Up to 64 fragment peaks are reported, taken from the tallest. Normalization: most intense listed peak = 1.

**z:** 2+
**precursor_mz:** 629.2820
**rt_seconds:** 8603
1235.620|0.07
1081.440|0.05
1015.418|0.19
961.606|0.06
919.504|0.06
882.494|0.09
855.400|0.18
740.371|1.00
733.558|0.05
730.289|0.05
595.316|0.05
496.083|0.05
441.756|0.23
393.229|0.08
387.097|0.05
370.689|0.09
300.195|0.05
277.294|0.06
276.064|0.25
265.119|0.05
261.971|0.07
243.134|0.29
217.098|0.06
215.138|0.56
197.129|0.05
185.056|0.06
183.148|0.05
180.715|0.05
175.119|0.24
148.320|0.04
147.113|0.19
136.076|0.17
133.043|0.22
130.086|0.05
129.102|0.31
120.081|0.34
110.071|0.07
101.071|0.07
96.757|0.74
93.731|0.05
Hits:
* LEC[+57.0215]DPSYAFR, 99%
Calculated monoisotopic mass: 1256.5496 Da
Precursor mass error: -0.1 ppm
Intensity explained: 56%
Cleavages seen: 5 of 9
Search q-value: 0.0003
Source protein: Phosphatidate cytidylyltransferase (TRIADDRAFT_50693, B3S4Q5)
Order not fixed by the main ion series: L1-E2, P5-Y7, A8-F9
Fragment matches: imm. F (120.081); imm. C(cam) (133.043); imm. Y (136.076); y1 (175.119); a2 (215.138); b2 (243.134); internal C[+57.0215]D (276.064); y6++ (370.689); y3 (393.229); y6 (740.371); y7 (855.400); y8 (1015.418)

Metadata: Sample source (organism): Trichoplax sp. H2. The enzyme used for digestion was trypsin. Run on Q Exactive, fragmented with HCD.